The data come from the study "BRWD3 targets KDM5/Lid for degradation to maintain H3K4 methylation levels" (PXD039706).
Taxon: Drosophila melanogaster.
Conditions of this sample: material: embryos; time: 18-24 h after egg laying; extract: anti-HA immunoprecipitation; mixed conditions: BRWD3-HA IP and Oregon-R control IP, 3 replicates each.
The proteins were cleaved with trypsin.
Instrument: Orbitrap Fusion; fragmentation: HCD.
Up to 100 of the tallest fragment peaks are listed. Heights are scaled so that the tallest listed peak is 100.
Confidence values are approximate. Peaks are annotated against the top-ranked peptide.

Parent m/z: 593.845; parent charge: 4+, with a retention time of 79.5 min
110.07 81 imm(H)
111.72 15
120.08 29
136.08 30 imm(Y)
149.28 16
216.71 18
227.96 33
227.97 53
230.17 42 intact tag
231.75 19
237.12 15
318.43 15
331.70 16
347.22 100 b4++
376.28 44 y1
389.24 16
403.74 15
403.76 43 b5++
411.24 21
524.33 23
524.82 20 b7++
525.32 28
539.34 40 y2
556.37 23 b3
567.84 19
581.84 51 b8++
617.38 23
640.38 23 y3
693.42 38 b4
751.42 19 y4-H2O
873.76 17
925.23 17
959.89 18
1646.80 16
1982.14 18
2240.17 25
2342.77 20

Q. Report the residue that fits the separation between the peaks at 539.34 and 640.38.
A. Difference 101.04, in line with threonine (T) (residue mass 101.05).

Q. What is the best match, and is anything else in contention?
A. [+229.1629]-IVNHLIENVQLTETYK[+229.1629]
Assignment confidence: 99%

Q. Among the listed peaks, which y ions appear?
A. y1, y2 and y3.

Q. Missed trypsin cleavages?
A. No site was missed.

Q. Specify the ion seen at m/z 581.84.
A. What appears at m/z 581.84 is b8++, namely the first 8 residues (IVNHLIEN), charge 2+.

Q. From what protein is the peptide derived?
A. Apolipophorins (apolpp, Q9V496), residues 229 to 244; number of other genes with the same peptide: 1.